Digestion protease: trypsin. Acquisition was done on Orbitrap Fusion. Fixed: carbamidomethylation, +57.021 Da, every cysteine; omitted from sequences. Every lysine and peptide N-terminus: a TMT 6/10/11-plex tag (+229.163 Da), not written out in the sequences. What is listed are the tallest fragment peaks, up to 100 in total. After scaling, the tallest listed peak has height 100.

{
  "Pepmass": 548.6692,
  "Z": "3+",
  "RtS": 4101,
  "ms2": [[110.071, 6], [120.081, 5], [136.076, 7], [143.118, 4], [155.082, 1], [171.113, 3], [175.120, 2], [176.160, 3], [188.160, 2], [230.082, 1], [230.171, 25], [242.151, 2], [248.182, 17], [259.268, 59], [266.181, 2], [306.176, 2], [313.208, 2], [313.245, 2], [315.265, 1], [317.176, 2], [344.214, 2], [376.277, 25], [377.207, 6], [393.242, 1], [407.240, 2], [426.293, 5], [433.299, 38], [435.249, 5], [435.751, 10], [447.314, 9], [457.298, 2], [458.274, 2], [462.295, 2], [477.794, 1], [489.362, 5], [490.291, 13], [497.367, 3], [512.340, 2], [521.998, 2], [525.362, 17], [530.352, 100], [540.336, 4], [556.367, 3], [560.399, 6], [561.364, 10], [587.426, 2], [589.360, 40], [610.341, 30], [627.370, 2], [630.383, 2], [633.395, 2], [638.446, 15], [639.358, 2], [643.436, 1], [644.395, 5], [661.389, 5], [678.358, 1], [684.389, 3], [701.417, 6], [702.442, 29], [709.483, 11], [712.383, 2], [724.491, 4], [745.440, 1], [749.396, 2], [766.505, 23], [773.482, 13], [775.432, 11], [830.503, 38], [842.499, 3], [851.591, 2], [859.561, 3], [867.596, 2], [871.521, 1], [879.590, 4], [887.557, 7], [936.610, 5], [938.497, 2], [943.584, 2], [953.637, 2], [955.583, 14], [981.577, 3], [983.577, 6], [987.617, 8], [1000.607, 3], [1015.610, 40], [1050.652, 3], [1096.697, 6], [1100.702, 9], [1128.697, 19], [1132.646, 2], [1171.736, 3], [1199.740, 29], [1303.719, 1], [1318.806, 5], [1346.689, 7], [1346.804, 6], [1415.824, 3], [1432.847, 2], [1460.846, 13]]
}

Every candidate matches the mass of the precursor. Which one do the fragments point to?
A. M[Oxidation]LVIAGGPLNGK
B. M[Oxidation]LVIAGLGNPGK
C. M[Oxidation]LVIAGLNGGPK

Choice B (M[Oxidation]LVIAGLGNPGK). The b and y ion matches total 9 for A, 14 for B and 11 for C.

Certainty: high
Labelled peaks:
| m/z | ion |
|---|---|
| 376.28 | y1 |
| 433.30 | y2 |
| 530.35 | y3 |
| 644.40 | y4 |
| 701.42 | y5 |
| 871.52 | y7 |
| 377.21 | b1 |
| 490.29 | b2 |
| 589.36 | b3 |
| 702.44 | b4 |
| 773.48 | b5 |
| 830.50 | b6 |
| 943.58 | b7 |
| 1000.61 | b8 |
| 512.34 | y3-18 |
| 627.37 | y4-17 |
| 684.39 | y5-17 |
| 426.29 | b2-64 |
| 525.36 | b3-64 |
| 638.45 | b4-64 |
| 709.48 | b5-64 |
| 766.51 | b6-64 |
| 879.59 | b7-64 |
| 936.61 | b8-64 |
| 1050.65 | b9-64 |
| 462.30 | a2 |
| 561.36 | a3 |
| 242.15 | internal IAG |
| 230.17 | intact tag |